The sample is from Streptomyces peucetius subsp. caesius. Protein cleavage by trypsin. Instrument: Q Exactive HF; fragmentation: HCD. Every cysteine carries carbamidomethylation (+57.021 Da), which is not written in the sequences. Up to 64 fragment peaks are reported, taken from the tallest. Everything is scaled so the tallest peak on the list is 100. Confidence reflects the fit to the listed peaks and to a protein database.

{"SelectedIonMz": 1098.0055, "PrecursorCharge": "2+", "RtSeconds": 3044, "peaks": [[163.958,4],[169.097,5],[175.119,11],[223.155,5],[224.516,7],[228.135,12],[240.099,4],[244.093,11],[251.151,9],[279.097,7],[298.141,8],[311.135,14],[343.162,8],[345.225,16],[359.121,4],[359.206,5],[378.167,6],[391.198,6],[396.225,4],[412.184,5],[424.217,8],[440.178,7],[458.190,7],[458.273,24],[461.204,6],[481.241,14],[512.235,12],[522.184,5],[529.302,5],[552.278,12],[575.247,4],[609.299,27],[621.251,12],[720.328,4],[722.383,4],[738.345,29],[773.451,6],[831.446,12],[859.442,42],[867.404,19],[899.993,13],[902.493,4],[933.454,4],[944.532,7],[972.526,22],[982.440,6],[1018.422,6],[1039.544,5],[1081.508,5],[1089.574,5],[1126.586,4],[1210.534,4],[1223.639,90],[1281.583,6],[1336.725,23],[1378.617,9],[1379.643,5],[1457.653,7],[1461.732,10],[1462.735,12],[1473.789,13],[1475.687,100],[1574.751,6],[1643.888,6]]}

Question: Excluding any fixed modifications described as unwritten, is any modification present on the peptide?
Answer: No, none.

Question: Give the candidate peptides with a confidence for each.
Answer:
* GGEVDYVPPAEVDYMDVSPR (prob. 99%)

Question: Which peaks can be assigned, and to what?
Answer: 175.119 [y1], 244.093 [b3], 298.141 [internal PAE], 343.162 [b4], 359.206 [y3], 378.167 [internal VDY], 440.178 [b5-H2O], 458.190 [b5], 458.273 [y4], 512.235 [internal PAEVD], 621.251 [b6], 720.328 [b7], 738.345 [y13^2], 867.404 [y7], 982.440 [y8], 1081.508 [y9], 1210.534 [y10], 1281.583 [y11], 1378.617 [y12], 1457.653 [y13-H2O], 1475.687 [y13], 1574.751 [y14]

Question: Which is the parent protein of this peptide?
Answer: DNA-directed RNA polymerase beta subunit (rpoB, A0MYV7), residues 75 to 94.

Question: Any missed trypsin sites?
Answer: None were missed.

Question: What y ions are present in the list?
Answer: y1, y3, y4, y7, y8, y9, y10, y11, y12, y13 and y14.